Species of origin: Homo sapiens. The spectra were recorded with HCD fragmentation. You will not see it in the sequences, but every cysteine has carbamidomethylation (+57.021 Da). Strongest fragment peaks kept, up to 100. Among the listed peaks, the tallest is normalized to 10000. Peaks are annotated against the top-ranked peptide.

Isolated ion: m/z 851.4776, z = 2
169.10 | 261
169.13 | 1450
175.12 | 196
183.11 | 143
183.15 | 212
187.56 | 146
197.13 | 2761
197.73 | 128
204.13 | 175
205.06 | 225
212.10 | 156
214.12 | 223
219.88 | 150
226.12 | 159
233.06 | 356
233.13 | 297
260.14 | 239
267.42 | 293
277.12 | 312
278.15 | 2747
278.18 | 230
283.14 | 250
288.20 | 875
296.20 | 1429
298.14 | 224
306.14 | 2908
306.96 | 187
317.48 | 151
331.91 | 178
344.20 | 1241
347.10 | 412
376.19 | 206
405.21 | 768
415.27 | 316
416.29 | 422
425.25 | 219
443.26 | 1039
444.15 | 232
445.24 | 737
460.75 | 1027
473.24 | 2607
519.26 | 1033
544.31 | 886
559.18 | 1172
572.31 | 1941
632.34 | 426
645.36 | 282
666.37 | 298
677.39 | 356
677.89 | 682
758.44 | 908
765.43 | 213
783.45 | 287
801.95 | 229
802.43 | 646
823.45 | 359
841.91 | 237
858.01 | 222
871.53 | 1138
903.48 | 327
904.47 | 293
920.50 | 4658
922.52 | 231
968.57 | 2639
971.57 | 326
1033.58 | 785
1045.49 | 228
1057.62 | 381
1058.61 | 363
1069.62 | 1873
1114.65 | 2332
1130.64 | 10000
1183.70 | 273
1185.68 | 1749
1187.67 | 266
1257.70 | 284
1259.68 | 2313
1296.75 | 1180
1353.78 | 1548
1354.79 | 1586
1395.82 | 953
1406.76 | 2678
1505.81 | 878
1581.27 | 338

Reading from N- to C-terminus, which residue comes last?
Arginine (R).

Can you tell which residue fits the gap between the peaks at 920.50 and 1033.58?
That is a gap of 113.08, so it matches leucine or isoleucine (L/I) (residue mass 113.08).

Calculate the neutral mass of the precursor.
1700.941 Da, calculated as (m/z − 1.00728) × 2.

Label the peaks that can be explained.
ion	m/z
y1	175.12
y2	288.20
y6	823.45
y7	920.50
y7++	460.75
y8	1033.58
y9	1130.64
y10	1259.68
y11	1406.76
y12	1505.81
b2	197.13
b3	296.20
b4	443.26
b5	572.31
y7-NH3	903.48
b3-H2O	278.18
b4-H2O	425.25
a2	169.13
a4	415.27
a5	544.31
internal PQ	226.12
internal FE	277.12
internal PVF	344.20
internal VFE	376.19
internal PVFE	473.24

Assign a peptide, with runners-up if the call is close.
#1 VPVFEPLPPQYFIR | 90%

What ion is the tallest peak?
m/z 1130.64, ion y9, the last 9 residues (PLPPQYFIR), charge 1+.

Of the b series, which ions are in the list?
b2, b3, b4 and b5.